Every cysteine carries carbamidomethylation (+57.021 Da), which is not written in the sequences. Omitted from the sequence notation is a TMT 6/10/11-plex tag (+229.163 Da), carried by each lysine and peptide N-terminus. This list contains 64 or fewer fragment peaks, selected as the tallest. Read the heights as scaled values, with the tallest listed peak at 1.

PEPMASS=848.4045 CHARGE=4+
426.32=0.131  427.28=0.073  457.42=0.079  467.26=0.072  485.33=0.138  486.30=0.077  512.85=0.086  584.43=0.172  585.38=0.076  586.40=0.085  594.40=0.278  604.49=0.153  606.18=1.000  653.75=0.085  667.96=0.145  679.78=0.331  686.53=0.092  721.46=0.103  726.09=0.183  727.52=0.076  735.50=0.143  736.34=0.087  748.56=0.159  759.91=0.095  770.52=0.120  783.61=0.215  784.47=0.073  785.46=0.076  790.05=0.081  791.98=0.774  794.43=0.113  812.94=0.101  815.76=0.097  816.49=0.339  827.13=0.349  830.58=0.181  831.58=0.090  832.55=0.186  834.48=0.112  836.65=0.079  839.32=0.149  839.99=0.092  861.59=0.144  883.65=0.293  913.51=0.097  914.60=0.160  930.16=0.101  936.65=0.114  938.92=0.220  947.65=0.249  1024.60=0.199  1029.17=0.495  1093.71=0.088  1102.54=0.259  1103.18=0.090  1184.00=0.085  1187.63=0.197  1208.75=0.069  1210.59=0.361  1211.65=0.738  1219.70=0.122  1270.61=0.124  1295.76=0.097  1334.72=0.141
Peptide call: LSSSPCYYFYQAEDGQHM[+15.9949]FLHPVNVR (high)
Cleavages seen: 12 of 25
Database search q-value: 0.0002
Measured neutral mass: 3389.589 Da
Stretches of unproven order: L1-S4, P5-C6, A12-E13, G15-F19, P22-R26
Peak labels: 584.43 is y5; 585.38 is y5 isotope; 586.40 is b4-H2O; 604.49 is b4; 686.53 is y17+++; 721.46 is y6; 726.09 is y12++; 783.61 is y13++; 790.05 is y19+++; 816.49 is y7-H2O; 834.48 is y7; 861.59 is b6; 883.65 is y15++; 913.51 is b13++; 930.16 is y22+++; 936.65 is b21+++; 947.65 is y16++; 1024.60 is b7; 1029.17 is y17++; 1102.54 is y18++; 1184.00 is y19++; 1187.63 is b8; 1334.72 is b9

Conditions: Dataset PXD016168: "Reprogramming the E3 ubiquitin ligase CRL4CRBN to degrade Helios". In terms of species, the sample is from Homo sapiens. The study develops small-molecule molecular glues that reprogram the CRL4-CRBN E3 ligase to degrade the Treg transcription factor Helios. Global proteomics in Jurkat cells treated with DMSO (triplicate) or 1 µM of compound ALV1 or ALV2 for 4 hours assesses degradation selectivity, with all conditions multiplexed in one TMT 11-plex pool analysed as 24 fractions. Conditions of this sample: run type: fraction series; strain: Jurkat; material: cells; health: T-cell acute lymphoblastic leukemia cell line; time: 4 hours; tmt channels: vehicle (DMSO) x3, ALV1 1 µM, ALV2 1 µM; fraction: 14. The digestion used trypsin. Acquisition: CID on Orbitrap Fusion Lumos. Fragment tolerance: 0.5 m/z.